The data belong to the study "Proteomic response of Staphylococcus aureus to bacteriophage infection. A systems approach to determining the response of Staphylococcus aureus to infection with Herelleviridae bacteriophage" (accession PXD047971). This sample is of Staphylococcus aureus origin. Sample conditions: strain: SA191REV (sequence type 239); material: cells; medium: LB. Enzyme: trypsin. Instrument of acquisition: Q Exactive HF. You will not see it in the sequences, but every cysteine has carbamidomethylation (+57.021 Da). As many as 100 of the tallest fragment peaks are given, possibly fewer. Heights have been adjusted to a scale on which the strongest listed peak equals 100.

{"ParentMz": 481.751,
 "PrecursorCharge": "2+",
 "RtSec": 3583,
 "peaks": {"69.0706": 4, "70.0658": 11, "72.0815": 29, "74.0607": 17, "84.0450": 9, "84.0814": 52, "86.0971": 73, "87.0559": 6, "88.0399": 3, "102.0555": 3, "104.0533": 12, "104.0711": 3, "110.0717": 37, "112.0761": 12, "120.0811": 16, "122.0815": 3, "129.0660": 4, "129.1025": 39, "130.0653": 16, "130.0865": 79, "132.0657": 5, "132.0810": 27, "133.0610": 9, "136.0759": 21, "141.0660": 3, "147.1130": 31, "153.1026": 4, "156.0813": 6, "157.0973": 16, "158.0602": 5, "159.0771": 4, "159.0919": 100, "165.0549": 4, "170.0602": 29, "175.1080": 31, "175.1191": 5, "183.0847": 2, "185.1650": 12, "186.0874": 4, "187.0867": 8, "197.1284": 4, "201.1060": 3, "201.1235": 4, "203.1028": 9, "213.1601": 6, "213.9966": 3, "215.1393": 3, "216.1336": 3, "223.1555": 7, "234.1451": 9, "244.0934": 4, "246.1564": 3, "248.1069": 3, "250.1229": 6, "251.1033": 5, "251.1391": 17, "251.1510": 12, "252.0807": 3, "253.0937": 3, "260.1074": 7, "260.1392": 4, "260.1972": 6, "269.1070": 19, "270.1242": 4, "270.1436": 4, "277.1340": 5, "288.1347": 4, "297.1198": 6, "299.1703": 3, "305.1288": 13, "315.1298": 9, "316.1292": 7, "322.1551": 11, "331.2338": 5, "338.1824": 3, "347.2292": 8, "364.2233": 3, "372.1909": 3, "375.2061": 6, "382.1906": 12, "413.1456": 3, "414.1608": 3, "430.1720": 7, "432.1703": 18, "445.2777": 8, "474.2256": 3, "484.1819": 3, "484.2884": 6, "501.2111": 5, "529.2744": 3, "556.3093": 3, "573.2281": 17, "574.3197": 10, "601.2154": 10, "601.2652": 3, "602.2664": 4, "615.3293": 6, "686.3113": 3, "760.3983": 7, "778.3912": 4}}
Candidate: TTWENALK
Estimated confidence: secure
Alternative assignments: none
Calculated monoisotopic mass: 961.4869 Da
Share of listed intensity explained: 46%
Cleavages seen: 6 of 7
Precursor neutral mass: 961.487 Da
Identified fragments: 74.0607 [a1], 84.0450 [immonium E-H2O], 84.0814 [immonium K-NH3], 86.0971 [immonium L/I], 87.0559 [immonium N], 102.0555 [immonium E], 129.1025 [y1-H2O], 130.0865 [y1-NH3], 147.1130 [y1], 159.0919 [immonium W], 175.1080 [a2], 203.1028 [b2], 260.1972 [y2], 297.1198 [ENA-H2O internal], 299.1703 [NAL internal], 315.1298 [ENA internal], 331.2338 [y3], 372.1909 [y6-NH3 2+], 430.1720 [WEN internal], 445.2777 [y4], 501.2111 [WENA internal], 556.3093 [y5-H2O], 574.3197 [y5], 760.3983 [y6]